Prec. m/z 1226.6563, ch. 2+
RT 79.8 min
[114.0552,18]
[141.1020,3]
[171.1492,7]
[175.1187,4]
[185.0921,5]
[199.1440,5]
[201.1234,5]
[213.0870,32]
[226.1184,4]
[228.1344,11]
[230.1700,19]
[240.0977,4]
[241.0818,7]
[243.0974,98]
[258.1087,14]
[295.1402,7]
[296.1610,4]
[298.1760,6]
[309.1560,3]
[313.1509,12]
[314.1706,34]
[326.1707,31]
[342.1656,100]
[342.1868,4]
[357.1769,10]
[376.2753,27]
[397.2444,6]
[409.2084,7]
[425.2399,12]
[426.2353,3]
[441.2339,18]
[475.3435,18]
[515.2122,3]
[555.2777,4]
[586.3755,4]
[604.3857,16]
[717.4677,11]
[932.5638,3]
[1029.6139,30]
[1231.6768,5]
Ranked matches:
* (ac)-AEVVQEPDIVVSDPSQIEVK(tmt) (prob. 99%)
Chemical formula: C105[13C]4H179N24[15N]O38; Monoisotopic mass: 2451.2947 Da; Mass error: +1.3 ppm; Share of listed intensity explained: 91%; Bond coverage: 11 of 19; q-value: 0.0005; From protein: Ribosomal protein S5 (KIW84_062458, A0A9D4W5X4); Location: 2-21; Organism: Pisum sativum; Observed mass: 2451.298 Da
Fragment matches: 114.06 = b1 | 171.15 = internal VV-28 | 185.09 = internal PS | 199.14 = internal VV | 213.09 = internal PD | 228.13 = internal VQ | 230.17 = intact tag | 240.10 = internal QE-18 | 243.10 = b2 | 258.11 = internal QE | 295.14 = internal PSQ-18 | 313.15 = internal PSQ | 314.17 = a3 | 326.17 = internal PDI | 342.17 = b3 | 357.18 = internal VQE | 376.28 = y1 | 425.24 = internal PDIV | 426.24 = internal PSQI | 441.23 = b4 | 475.34 = y2 | 555.28 = internal PSQIE | 586.38 = y3-18 | 604.39 = y3 | 717.47 = y4 | 932.56 = y6 | 1029.61 = y7 | 1231.68 = y9

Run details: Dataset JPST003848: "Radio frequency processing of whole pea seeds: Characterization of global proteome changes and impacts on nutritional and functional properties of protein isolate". Derived from Lathyrus oleraceus subsp. oleraceus. The digest was prepared with trypsin. Peptides were fragmented with HCD and the spectra were recorded on Q Exactive.